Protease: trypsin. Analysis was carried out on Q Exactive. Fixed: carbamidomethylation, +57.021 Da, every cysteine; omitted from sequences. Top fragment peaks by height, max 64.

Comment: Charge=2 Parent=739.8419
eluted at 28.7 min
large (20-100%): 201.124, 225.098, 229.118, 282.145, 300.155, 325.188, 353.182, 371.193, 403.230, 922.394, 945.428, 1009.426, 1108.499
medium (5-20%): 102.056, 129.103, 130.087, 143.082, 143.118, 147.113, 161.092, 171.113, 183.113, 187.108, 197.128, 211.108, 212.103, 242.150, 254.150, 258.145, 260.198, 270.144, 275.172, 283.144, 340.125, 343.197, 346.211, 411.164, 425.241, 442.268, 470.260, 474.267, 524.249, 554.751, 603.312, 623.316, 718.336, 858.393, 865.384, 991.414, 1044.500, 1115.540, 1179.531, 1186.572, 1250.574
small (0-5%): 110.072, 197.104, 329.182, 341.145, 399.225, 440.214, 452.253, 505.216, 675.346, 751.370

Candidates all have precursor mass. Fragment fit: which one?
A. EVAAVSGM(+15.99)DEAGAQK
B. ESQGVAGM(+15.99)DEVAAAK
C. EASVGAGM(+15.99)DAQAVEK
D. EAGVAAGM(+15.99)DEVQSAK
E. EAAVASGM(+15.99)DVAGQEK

A fits best.

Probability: 0.99
Peak identities:
147.113 → y1
275.172 → y2
346.211 → y3
403.230 → y4
474.267 → y5
603.312 → y6
718.336 → y7
922.394 → y9
1009.426 → y10
505.216 → y10^2
1108.499 → y11
554.751 → y11^2
1179.531 → y12
1250.574 → y13
229.118 → b2
300.155 → b3
371.193 → b4
470.260 → b5
129.103 → y1-H2O
130.087 → y1-NH3
258.145 → y2-NH3
329.182 → y3-NH3
858.393 → y9-CH4SO
945.428 → y10-CH4SO
991.414 → y10-H2O
1044.500 → y11-CH4SO
1115.540 → y12-CH4SO
1186.572 → y13-CH4SO
211.108 → b2-H2O
282.145 → b3-H2O
353.182 → b4-H2O
452.253 → b5-H2O
102.056 → a1
201.124 → a2
343.197 → a4
442.268 → a5
143.082 → AA internal
143.118 → VA-CO internal
171.113 → VA internal
187.108 → VS internal
242.150 → VAA internal